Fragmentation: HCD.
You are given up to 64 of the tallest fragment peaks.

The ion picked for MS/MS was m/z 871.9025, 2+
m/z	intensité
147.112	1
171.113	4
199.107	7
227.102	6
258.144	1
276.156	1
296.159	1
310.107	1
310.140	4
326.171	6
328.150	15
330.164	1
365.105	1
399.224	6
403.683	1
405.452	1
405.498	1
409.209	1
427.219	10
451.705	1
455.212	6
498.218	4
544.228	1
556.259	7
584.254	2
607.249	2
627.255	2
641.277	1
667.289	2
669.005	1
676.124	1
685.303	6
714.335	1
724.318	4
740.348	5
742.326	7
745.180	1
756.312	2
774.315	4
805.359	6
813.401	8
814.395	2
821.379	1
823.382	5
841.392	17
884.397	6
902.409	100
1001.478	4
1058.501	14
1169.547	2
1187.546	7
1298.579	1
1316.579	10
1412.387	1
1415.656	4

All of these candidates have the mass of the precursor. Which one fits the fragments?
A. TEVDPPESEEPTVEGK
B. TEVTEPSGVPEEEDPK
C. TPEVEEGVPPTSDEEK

Select C (TPEVEEGVPPTSDEEK). Matched b and y ions: 3 for A, 3 for B and 19 for C.

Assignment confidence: confident
Labelled peaks: y8 (902.409); b8 (841.392); b3 (328.150); y10 (1058.501); y12 (1316.579); b4 (427.219); a8 (813.401); b5 (556.259); b7 (742.326); b2 (199.107); y11 (1187.546); y7 (805.359); a4 (399.224); int. PE (227.102); int. PEV (326.171); b6 (685.303); int. PEVE (455.212); y8-H2O (884.397); b8-H2O (823.382); int. PPTSD (498.218); y13 (1415.656); b3-H2O (310.140); y9 (1001.478); a2 (171.113); b7-H2O (724.318); b6-H2O (667.289); int. PEVEE (584.254); y5 (607.249); y15 2+ (821.379); y12-H2O (1298.579); b4-H2O (409.209); y1 (147.112); y2-H2O (258.144); y8 2+ (451.705); int. PPT (296.159); int. PEVEEG (641.277); y2 (276.156)